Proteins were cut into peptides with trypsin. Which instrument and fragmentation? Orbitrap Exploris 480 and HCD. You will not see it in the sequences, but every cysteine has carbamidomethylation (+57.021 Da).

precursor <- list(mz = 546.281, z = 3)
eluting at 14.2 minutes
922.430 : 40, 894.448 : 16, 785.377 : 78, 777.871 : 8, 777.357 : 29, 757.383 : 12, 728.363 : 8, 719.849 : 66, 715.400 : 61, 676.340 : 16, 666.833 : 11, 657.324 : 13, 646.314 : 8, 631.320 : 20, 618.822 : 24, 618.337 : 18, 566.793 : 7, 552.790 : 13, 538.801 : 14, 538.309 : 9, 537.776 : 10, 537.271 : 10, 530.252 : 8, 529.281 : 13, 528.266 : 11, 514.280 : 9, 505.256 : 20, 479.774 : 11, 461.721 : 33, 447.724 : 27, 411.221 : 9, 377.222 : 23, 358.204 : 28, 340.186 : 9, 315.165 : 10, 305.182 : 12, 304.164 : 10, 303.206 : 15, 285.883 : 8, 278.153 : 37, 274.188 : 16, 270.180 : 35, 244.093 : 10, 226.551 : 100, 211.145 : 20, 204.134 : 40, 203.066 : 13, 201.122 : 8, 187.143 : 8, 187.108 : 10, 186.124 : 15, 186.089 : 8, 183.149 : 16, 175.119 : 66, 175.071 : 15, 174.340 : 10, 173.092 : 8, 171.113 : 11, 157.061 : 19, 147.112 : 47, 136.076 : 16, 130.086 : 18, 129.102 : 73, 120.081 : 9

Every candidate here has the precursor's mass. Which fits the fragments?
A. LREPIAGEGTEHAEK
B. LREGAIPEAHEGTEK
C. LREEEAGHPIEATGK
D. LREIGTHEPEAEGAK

Chosen: C (LREEEAGHPIEATGK). The b and y ion matches total 1 for A, 1 for B, 15 for C and 1 for D.

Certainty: very strong, 99%
Annotation:
129.10	y1-H2O+
130.09	y1-NH3+
147.11	y1+
186.12	y2-H2O+
187.11	y2-NH3+
204.13	y2+
305.18	y3+
340.19	int PIE
358.20	y7++
411.22	int PIEA
461.72	b8++
505.26	y5+
566.79	b10++
618.34	y6+
631.32	b11++
657.32	b5+
666.83	b12++
715.40	y7+
728.36	b6+
757.38	a7+
785.38	b7+
894.45	a8+
922.43	b8+